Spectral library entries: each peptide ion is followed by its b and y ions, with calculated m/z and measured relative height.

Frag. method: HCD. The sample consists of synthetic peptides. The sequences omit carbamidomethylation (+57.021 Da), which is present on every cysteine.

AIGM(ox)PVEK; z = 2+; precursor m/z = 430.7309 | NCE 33
789.417 (3%) y7,
676.333 (80%) y6,
619.312 (6%) y5,
585.307 (2%) b6,
472.277 (100%) y4,
395.212 (2%) y7²⁺,
389.185 (2%) b4,
375.224 (7%) y3,
276.155 (27%) y2,
242.150 (11%) b3,
185.128 (18%) b2,
147.113 (11%) y1

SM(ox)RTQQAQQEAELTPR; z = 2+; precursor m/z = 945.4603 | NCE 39
1499.745 (35%) y13,
1398.697 (32%) y12,
1270.639 (29%) y11,
1142.580 (40%) y10,
1071.543 (39%) y9,
943.484 (30%) y8,
828.427 (16%) y14²⁺,
815.426 (32%) y7,
686.383 (49%) y6,
615.346 (20%) y5,
486.303 (60%) y4,
373.219 (32%) y3,
272.172 (100%) y2,
235.075 (15%) b2,
175.119 (44%) y1

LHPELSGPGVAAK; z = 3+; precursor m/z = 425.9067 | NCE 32
928.510 (1%) y10,
888.457 (3%) b9,
799.467 (3%) y9,
734.383 (10%) b7,
686.383 (16%) y8,
677.362 (3%) b6,
599.351 (34%) y7,
590.330 (21%) b5,
542.330 (53%) y6,
513.285 (1%) y11²⁺,
477.246 (45%) b4,
445.277 (83%) y5,
388.255 (15%) y4,
348.203 (3%) b3,
339.184 (3%) b6²⁺,
300.179 (9%) y7²⁺,
289.187 (40%) y3,
271.668 (100%) y6²⁺,
251.150 (94%) b2,
239.126 (2%) b4²⁺,
218.150 (21%) y2,
147.113 (22%) y1

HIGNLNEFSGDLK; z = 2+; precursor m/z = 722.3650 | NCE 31
1306.664 (24%) y12,
1297.617 (9%) b12,
1193.580 (100%) y11,
1184.533 (45%) b11,
1136.558 (7%) y10,
1069.506 (3%) b10,
1022.515 (9%) y9,
1012.485 (5%) b9,
925.453 (11%) b8,
909.431 (18%) y8,
795.388 (8%) y7,
778.384 (21%) b7,
666.346 (15%) y6,
653.836 (2%) y12²⁺,
649.342 (6%) b6,
535.299 (11%) b5,
519.277 (20%) y5,
506.746 (2%) b9²⁺,
432.245 (12%) y4,
422.215 (9%) b4,
389.696 (3%) b7²⁺,
375.224 (4%) y3,
308.172 (5%) b3,
260.197 (47%) y2,
251.150 (73%) b2,
147.113 (30%) y1

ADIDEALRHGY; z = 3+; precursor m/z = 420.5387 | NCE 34
960.453 (100%) y8,
845.426 (48%) y7,
716.384 (68%) y6,
645.347 (43%) y5,
594.786 (11%) y10²⁺,
544.225 (2%) b5,
537.272 (18%) y9²⁺,
532.263 (34%) y4,
480.730 (53%) y8²⁺,
423.217 (23%) y7²⁺,
376.162 (32%) y3,
358.696 (19%) y6²⁺,
323.177 (3%) y5²⁺,
300.155 (1%) b3,
239.103 (20%) y2,
187.071 (35%) b2,
182.081 (16%) y1

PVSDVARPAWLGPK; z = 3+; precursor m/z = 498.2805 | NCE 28
768.440 (2%) y7,
698.391 (38%) y13²⁺,
648.857 (100%) y12²⁺,
625.338 (1%) b12²⁺,
605.341 (5%) y11²⁺,
547.827 (11%) y10²⁺,
399.187 (2%) b4,
363.201 (1%) b7²⁺,
301.187 (4%) y3,
284.160 (1%) b3,
244.166 (3%) y2,
197.128 (10%) b2

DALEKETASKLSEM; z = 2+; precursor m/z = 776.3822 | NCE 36
1252.609 (13%) y11,
1186.631 (7%) b11,
1123.566 (22%) y10,
1073.547 (10%) b10,
995.471 (24%) y9,
945.452 (16%) b9,
866.429 (28%) y8,
858.420 (24%) b8,
787.383 (16%) b7,
765.381 (21%) y7,
701.857 (12%) b13²⁺,
694.344 (30%) y6,
686.336 (39%) b6,
683.350 (11%) y12²⁺,
637.335 (19%) b12²⁺,
607.312 (25%) y5,
593.819 (19%) b11²⁺,
562.287 (27%) y10²⁺,
557.293 (8%) b5,
479.217 (6%) y4,
429.198 (36%) b4,
366.133 (17%) y3,
300.155 (98%) b3,
279.101 (18%) y2,
187.071 (100%) b2,
150.058 (36%) y1

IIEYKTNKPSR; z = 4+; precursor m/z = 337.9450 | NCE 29
830.484 (7%) y7,
702.389 (44%) y6,
601.342 (16%) y5,
561.799 (57%) y9²⁺,
497.277 (63%) y8²⁺,
487.299 (10%) y4,
415.746 (27%) y7²⁺,
412.563 (14%) y10³⁺,
374.868 (2%) y9³⁺,
359.204 (100%) y3,
351.698 (13%) y6²⁺,
331.854 (3%) y8³⁺,
301.174 (3%) y5²⁺,
262.151 (12%) y2,
227.175 (3%) b2,
180.106 (16%) y3²⁺,
175.119 (46%) y1